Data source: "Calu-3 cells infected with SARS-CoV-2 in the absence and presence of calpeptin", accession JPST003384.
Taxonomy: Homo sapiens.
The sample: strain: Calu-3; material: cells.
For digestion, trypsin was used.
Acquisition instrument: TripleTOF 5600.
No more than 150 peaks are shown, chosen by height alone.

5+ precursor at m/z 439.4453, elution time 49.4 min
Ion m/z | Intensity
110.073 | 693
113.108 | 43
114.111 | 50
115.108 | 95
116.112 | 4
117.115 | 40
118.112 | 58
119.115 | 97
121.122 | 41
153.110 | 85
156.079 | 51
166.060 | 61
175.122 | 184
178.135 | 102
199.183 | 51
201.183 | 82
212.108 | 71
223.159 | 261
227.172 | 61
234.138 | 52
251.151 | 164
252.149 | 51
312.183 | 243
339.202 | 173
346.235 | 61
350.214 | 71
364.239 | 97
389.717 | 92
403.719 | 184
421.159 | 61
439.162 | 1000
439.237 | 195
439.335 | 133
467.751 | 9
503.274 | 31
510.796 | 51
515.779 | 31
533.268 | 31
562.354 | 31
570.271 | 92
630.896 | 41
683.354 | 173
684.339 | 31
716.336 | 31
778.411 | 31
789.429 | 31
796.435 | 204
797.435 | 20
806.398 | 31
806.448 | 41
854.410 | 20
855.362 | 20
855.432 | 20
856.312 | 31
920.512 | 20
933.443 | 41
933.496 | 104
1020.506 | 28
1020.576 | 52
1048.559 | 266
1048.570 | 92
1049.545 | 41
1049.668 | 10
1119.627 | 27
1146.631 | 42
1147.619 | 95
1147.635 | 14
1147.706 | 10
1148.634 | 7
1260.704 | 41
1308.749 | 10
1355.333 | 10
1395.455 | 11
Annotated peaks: 175.122 (y1), 312.183 (y2), 570.271 (y4), 683.354 (y5), 796.435 (y6), 933.496 (y7), 562.354 (b2), 339.202 (b3^2+), 806.448 (b4), 403.719 (b4^2+), 1048.559 (b6), 1147.619 (b7), 1260.704 (b8), 212.108 (y3-H2O^2+), 778.411 (y6-H2O), 389.717 (y6-H2O^2+), 515.779 (b6-H2O^2+), 223.159 (internal-IH-CO), 251.151 (internal-IH), 364.239 (internal-IHL), 110.073 (H immonium), 113.108 (tag reporter), 114.111 (tag reporter), 115.108 (tag reporter), 116.112 (tag reporter), 117.115 (tag reporter), 118.112 (tag reporter), 119.115 (tag reporter), 121.122 (tag reporter), 797.435 (y6 iso1)
Match: (+304.21)-TRDELEVIHLIEEHR
Confidence: almost certain
Mods: an iTRAQ 8-plex tag on the N-terminus | Explained intensity: 56% | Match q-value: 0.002 | Protein's organism: Homo sapiens | Precursor neutral mass: 2192.190 Da